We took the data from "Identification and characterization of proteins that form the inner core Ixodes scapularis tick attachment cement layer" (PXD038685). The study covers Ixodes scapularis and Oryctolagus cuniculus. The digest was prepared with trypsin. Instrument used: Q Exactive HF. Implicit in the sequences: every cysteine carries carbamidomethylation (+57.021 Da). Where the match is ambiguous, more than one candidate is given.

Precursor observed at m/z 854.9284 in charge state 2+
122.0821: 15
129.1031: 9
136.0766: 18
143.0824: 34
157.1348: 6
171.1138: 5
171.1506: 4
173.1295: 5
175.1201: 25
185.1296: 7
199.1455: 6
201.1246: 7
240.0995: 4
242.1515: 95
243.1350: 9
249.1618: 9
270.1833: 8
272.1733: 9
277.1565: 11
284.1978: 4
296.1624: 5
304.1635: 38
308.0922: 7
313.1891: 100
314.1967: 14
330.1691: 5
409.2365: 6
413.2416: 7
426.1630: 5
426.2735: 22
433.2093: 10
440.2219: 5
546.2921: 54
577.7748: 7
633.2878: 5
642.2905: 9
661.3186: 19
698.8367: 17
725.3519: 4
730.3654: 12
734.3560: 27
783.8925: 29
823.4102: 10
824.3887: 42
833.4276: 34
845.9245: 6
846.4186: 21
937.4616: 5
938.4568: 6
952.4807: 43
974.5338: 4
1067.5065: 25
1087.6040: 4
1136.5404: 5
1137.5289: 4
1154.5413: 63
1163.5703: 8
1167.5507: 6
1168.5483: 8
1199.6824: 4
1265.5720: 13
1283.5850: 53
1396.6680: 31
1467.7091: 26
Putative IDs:
1. [Carbamyl]-VVALESDKYDLEER	fairly high, 90%
PTMs: carbamylation on the N-terminus
Theoretical neutral mass: 1707.8315 Da
Mass error: +6.3 ppm
Share of listed intensity explained: 79%
Backbone bonds with an ion: 13 of 13
Order taken from the database: none
Fragment ions:
122.0821: 15 ?
129.1031: 9 ?
136.0766: 18 Imm-Y
143.0824: 34 b1
157.1348: 6 internal AL-CO
171.1138: 5 internal VA
171.1506: 4 ?
173.1295: 5 ?
175.1201: 25 y1
185.1296: 7 internal AL
199.1455: 6 ?
201.1246: 7 ?
240.0995: 4 ?
242.1515: 95 b2
243.1350: 9 internal LE
249.1618: 9 ?
270.1833: 8 ?
272.1733: 9 ?
277.1565: 11 ?
284.1978: 4 internal VAL
296.1624: 5 ?
304.1635: 38 y2
308.0922: 7 ?
313.1891: 100 b3
314.1967: 14 ?
330.1691: 5 internal LES
409.2365: 6 ?
413.2416: 7 internal VALE
426.1630: 5 ?
426.2735: 22 b4
433.2093: 10 y3
440.2219: 5 ?
546.2921: 54 y4
577.7748: 7 y9^2
633.2878: 5 y10-H2O^2
642.2905: 9 y10^2
661.3186: 19 y5
698.8367: 17 y11^2
725.3519: 4 y12-H2O^2
730.3654: 12 ?
734.3560: 27 y12^2
783.8925: 29 y13^2
823.4102: 10 ?
824.3887: 42 y6
833.4276: 34 ?
845.9245: 6 parent-H2O^2
846.4186: 21 parent-NH3^2
937.4616: 5 ?
938.4568: 6 ?
952.4807: 43 y7
974.5338: 4 ?
1067.5065: 25 y8
1087.6040: 4 ?
1136.5404: 5 ?
1137.5289: 4 ?
1154.5413: 63 y9
1163.5703: 8 b10
1167.5507: 6 ?
1168.5483: 8 ?
1199.6824: 4 ?
1265.5720: 13 y10-H2O
1283.5850: 53 y10
1396.6680: 31 y11
1467.7091: 26 y12